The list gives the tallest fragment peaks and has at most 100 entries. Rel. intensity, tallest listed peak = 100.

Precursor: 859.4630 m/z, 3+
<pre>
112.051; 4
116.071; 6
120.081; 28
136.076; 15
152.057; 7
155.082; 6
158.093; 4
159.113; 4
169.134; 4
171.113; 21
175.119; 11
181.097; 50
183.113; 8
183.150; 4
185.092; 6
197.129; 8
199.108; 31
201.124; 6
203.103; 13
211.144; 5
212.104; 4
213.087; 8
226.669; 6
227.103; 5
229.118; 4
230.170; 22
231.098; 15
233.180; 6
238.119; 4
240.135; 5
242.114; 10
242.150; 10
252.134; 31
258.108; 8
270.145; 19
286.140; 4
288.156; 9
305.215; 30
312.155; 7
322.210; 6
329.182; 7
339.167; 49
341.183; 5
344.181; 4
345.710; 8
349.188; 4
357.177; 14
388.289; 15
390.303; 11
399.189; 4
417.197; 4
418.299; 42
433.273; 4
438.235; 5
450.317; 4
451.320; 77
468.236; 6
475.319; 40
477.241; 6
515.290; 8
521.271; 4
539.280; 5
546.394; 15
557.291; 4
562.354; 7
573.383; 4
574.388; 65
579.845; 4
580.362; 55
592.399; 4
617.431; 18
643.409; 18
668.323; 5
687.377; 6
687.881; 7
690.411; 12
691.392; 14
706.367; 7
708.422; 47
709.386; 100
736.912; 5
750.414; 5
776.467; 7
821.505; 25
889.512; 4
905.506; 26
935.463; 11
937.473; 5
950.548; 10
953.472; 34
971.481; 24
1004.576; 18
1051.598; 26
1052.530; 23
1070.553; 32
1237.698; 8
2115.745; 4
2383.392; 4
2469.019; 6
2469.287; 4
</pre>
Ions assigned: 120.081 imm(F), 169.134 internal-VP-CO, 171.113 internal-PT-CO, 181.097 internal-PT-H2O, 183.113 internal-VT-H2O, 197.129 internal-VP, 199.108 internal-PT, 201.124 internal-VT, 203.103 internal-TE-CO, 213.087 internal-TE-H2O, 231.098 internal-TE, 242.150 internal-IQ, 252.134 internal-PTA-H2O, 258.108 internal-QE, 270.145 internal-PTA, 288.156 internal-SVT, 305.215 cleaved tag, 312.155 internal-DVP, 344.181 internal-TEI, 345.710 y(3)-H2O++, 357.177 internal-PTAS, 390.303 a(1), 417.197 internal-SVTE, 418.299 b(1), 451.320 y(1), 475.319 b(2), 546.394 a(3), 557.291 internal-PTASVT, 562.354 y(2)-H2O, 574.388 b(3), 580.362 y(2), 690.411 y(3)-H2O, 691.392 y(3)-NH3, 708.422 y(3), 709.386 b(4), 821.505 y(4), 950.548 y(5), 953.472 b(6)-H2O, 971.481 b(6), 1051.598 y(6), 1070.553 b(7), 1237.698 y(8)
What it could be:
* [+304.2071]-LGVC[+31.9898]FDVPTASVTEIQEK[+304.2071] (prob. 0.90)
PTMs: a TMTpro tag on the N-terminus, dioxidation on C4 and a TMTpro tag on K18
Chemical formula: C101[13C]14H188N22[15N]4O37S
Theoretical neutral mass: 2575.3701 Da
Error: -1.1 ppm
Matched intensity: 68%
Bonds covered: 13 of 17
Protein: Nucleolar RNA helicase 2 (DDX21, Q9NR30)
Protein positions: 679-696
Protein's organism: Homo sapiens

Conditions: The biological material was derived from Homo sapiens. Sample details: strain: LNCaP; material: nuclear lysate. Enzyme used for proteolysis: trypsin. The measurements used Orbitrap Exploris 480 as the mass spectrometer and HCD for fragmentation.